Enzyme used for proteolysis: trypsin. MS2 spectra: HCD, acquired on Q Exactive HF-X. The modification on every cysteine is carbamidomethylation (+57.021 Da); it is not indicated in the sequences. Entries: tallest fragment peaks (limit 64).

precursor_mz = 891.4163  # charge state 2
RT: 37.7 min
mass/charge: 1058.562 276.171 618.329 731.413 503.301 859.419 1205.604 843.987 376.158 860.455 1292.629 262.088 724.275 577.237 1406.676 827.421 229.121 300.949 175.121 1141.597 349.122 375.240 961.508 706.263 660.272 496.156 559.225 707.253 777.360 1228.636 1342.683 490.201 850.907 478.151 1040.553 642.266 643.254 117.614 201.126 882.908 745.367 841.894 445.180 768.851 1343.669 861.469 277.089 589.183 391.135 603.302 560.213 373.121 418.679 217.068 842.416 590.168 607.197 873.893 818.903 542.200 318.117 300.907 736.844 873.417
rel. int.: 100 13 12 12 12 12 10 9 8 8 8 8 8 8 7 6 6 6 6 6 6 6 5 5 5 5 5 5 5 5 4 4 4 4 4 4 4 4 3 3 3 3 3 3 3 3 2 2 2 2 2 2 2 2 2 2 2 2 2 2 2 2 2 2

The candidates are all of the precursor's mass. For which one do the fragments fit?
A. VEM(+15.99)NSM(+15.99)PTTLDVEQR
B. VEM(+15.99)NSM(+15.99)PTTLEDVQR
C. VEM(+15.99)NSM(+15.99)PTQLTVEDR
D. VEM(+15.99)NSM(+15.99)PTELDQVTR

D, that is, VEM(+15.99)NSM(+15.99)PTELDQVTR. Matched b and y ion counts: 14 for A, 14 for B, 14 for C and 19 for D.

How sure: confident, 99%
Peak assignments:
* 175.121 = y1
* 201.126 = a2
* 229.121 = b2
* 262.088 = M(+15.99)N internal
* 276.171 = y2
* 277.089 = EM(+15.99) internal
* 349.122 = M(+15.99)NS internal
* 373.121 = EM(+15.99)N-18 internal
* 375.240 = y3
* 376.158 = b3
* 391.135 = EM(+15.99)N internal
* 490.201 = b4
* 496.156 = M(+15.99)NSM(+15.99) internal
* 503.301 = y4
* 559.225 = b5-18
* 560.213 = b5-17
* 577.237 = b5
* 603.302 = y10^2+
* 618.329 = y5
* 660.272 = b6-64
* 706.263 = b6-18
* 707.253 = b6-17
* 724.275 = b6
* 731.413 = y6
* 768.851 = y13-17^2+
* 777.360 = y13^2+
* 859.419 = parent-64^2+
* 860.455 = y7
* 882.908 = parent-17^2+
* 961.508 = y8
* 1040.553 = y9-18
* 1058.562 = y9
* 1141.597 = y10-64
* 1205.604 = y10
* 1228.636 = y11-64
* 1292.629 = y11
* 1342.683 = y12-64
* 1406.676 = y12